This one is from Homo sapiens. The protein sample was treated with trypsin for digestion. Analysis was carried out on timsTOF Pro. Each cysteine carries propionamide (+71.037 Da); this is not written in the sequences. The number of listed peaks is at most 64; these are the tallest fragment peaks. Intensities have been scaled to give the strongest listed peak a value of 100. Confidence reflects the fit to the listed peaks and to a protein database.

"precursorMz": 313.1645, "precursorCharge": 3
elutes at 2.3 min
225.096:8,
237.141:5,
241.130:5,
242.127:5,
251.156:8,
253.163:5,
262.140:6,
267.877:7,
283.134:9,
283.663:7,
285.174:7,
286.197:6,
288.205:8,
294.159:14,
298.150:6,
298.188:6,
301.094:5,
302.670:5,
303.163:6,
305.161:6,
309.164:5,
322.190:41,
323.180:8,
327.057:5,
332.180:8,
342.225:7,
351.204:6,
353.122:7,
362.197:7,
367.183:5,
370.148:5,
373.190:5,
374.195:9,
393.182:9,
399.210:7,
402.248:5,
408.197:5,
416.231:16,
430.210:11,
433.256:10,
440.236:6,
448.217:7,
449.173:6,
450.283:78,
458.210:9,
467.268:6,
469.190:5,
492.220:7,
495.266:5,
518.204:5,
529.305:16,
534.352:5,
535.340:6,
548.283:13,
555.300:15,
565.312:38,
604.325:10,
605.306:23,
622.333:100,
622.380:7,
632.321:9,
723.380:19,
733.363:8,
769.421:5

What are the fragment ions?
322.190 y_2 | 450.283 y_3 | 565.312 y_4 | 622.333 y_5 | 723.380 y_6 | 362.197 y_6++ | 305.161 y_2-NH3 | 433.256 y_3-NH3 | 548.283 y_4-NH3 | 604.325 y_5-H2O | 605.306 y_5-NH3 | 448.217 internal-GDKF

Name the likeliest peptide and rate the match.
VDTGDKFR (99%)

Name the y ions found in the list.
y2, y3, y4, y5 and y6.